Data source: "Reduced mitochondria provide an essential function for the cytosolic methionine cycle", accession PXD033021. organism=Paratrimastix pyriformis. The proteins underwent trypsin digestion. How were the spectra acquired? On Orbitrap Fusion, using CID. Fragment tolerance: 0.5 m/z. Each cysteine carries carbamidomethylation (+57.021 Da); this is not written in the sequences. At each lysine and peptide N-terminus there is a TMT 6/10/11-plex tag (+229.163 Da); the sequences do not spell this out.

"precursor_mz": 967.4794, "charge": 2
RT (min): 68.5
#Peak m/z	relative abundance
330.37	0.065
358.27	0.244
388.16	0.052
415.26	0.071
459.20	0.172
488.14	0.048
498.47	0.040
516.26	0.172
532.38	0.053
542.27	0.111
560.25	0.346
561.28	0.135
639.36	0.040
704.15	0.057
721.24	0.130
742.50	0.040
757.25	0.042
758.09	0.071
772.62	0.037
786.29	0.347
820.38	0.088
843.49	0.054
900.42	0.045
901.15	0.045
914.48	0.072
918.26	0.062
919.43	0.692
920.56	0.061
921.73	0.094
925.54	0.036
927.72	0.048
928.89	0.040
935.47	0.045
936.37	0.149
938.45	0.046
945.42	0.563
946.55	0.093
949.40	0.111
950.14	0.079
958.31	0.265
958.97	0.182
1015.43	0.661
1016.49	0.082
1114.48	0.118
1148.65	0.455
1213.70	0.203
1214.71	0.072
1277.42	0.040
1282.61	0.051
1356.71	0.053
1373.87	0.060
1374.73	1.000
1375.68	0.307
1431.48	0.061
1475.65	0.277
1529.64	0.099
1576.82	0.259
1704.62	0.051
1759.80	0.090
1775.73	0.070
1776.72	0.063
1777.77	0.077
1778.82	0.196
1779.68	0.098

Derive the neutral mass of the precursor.
First m/z − 1.00728, then × 2: 1932.944 Da.

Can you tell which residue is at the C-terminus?
R, arginine.

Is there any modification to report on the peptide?
No modification to report.

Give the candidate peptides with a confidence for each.
QTTPEGGDVVCGVTER (very high, 99%)

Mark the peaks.
* 330.37 = a1
* 358.27 = b1
* 388.16 = y3-NH3
* 459.20 = b2
* 532.38 = a3
* 542.27 = b3-H2O
* 560.25 = b3
* 704.15 = y6-NH3
* 721.24 = y6
* 786.29 = b5
* 820.38 = y7
* 843.49 = b6
* 900.42 = b7
* 919.43 = y8
* 920.56 = y8 iso1
* 958.31 = precursor-H2O++
* 1015.43 = b8
* 1016.49 = b8 iso1
* 1114.48 = b9
* 1148.65 = y11
* 1213.70 = b10
* 1214.71 = b10 iso1
* 1277.42 = y12
* 1373.87 = b11
* 1374.73 = y13
* 1375.68 = y13 iso1
* 1475.65 = y14
* 1529.64 = b13
* 1576.82 = y15
* 1759.80 = b15

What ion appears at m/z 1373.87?
m/z 1373.87 is assigned as b11, that is, the first 11 residues (QTTPEGGDVVC), charge 1+.

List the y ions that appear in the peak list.
y6, y7, y8, y11, y12, y13, y14 and y15.

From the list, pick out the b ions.
b1, b2, b3, b5, b6, b7, b8, b9, b10, b11, b13 and b15.